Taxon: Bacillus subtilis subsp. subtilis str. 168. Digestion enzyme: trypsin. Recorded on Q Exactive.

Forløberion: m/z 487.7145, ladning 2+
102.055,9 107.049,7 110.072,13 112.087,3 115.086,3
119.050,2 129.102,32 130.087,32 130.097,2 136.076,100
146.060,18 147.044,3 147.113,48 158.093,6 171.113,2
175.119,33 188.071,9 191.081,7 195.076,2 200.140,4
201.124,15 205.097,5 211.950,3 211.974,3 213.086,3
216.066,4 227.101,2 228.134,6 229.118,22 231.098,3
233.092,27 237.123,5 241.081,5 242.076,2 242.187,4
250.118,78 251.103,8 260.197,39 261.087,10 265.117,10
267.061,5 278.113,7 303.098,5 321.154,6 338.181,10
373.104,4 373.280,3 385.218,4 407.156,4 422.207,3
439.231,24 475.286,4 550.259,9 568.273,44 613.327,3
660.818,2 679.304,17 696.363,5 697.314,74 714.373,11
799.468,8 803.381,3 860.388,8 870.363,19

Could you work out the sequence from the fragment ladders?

Precursor m/z 487.7145, charge 2+, neutral mass 973.414 Da.

y fragments, read from the C-terminus, starting with one water and one proton (19.018):
y1 175.119: +156.101 = R
y2 338.181: +163.062 = Y
y3 439.231: +101.050 = T
y4 568.273: +129.042 = E
y5 697.314: +129.041 = E
From the final y ion to the full peptide (MH+): 277.11 = possibly N + Y (order not shown)

The b ions, taken from the N-terminus, build up from a proton (1.007):
b2 278.113: +277.106 = possibly N + Y (order not shown)
b3 407.156: +129.043 = E

Reading, N- to C-terminus: <gap 277.106>EETYR (unresolved stretches are given as masses).

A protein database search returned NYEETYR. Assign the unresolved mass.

277.106 Da is NY, whose residues add up to 277.106.
Total: 973.414 Da calculated, 973.414 Da from the precursor.

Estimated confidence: almost certain, 99%
Annotated peaks:
175.119 → y1 +R
338.181 → y2 +Y
439.231 → y3 +T
568.273 → y4 +E
697.314 → y5 +E
278.113 → b2 +NY
407.156 → b3 +E
158.093 → y1-NH3
321.154 → y2-NH3
422.207 → y3-NH3
550.259 → y4-H2O
679.304 → y5-H2O
261.087 → b2-NH3
250.118 → a2
213.086 → int ET-H2O
231.098 → int ET
237.123 → int TY-CO
265.117 → int TY
102.055 → immonium E
112.087 → immonium R-NH3
136.076 → immonium Y